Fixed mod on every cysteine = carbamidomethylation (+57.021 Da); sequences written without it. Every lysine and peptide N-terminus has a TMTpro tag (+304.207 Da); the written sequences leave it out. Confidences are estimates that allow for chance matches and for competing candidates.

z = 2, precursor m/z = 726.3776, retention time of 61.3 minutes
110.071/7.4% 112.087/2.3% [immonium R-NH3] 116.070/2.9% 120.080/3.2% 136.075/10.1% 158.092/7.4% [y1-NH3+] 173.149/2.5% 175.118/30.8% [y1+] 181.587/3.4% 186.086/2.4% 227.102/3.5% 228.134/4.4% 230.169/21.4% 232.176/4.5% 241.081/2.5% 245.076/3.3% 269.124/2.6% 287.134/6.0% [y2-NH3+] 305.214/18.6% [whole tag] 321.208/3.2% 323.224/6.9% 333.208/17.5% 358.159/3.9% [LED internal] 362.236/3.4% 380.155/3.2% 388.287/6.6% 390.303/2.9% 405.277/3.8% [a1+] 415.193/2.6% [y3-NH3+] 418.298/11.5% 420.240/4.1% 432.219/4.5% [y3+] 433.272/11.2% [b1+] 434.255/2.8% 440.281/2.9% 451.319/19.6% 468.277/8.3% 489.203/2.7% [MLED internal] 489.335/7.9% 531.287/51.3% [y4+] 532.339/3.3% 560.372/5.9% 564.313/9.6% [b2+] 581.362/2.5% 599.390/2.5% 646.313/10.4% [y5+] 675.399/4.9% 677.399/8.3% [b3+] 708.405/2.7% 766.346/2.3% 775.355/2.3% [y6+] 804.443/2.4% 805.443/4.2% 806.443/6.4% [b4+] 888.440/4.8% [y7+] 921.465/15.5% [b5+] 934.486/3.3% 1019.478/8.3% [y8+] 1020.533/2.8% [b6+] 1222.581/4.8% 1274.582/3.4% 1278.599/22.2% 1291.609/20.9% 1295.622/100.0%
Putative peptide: QMLEDVQER
Match probability: 99%
PTMs: only the fixed ones | Molecular formula: C54[13C]7H103N15[15N]2O21S | Precursor mass error: -0.3 ppm | Matched intensity: 37% | Bond coverage: 7 of 8 | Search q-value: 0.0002 | Measured neutral mass: 1450.741 Da | Order taken from the database: Q7-E8

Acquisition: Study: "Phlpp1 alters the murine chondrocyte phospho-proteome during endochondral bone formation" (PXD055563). The specimen is from Mus musculus. Conditions of this sample: material: chondrocytes; extract: total protein (unenriched); fraction: 03. Proteolytic enzyme: trypsin. What were the spectra measured on? Orbitrap Fusion Lumos.